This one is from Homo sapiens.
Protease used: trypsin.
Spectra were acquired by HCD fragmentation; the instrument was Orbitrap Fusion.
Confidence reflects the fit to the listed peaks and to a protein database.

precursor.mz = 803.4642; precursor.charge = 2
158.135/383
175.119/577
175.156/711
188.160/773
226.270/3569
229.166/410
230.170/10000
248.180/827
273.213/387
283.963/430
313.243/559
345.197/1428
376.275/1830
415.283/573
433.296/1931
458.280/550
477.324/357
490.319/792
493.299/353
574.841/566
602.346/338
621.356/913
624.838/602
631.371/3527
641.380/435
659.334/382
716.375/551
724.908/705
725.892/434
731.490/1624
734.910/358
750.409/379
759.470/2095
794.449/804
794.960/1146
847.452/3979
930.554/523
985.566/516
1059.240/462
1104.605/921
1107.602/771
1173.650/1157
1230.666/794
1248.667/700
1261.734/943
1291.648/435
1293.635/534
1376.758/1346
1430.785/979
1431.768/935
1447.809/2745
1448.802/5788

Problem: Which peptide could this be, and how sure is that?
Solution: (tmt)-DGK(tmt)PEMNK(tmt)
Estimated probability: 0.99
Also possible: n/a

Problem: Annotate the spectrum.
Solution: 230.170 = whole tag | 345.197 = b1 | 376.275 = y1 | 490.319 = y2 | 493.299 = b5^2+ | 621.356 = y3 | 631.371 = y7^2+ | 641.380 = GK(tmt)PE internal | 731.490 = a3 | 750.409 = y4 | 759.470 = b3 | 794.449 = precursor-H2O^2+ | 794.960 = precursor-NH3^2+ | 847.452 = y5 | 985.566 = b5 | 1230.666 = b7 | 1261.734 = y7

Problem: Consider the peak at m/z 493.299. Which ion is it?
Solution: Identity of m/z 493.299: b5^2+ - the first 5 residues (DGKPE), charge 2+.

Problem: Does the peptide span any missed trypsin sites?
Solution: Zero.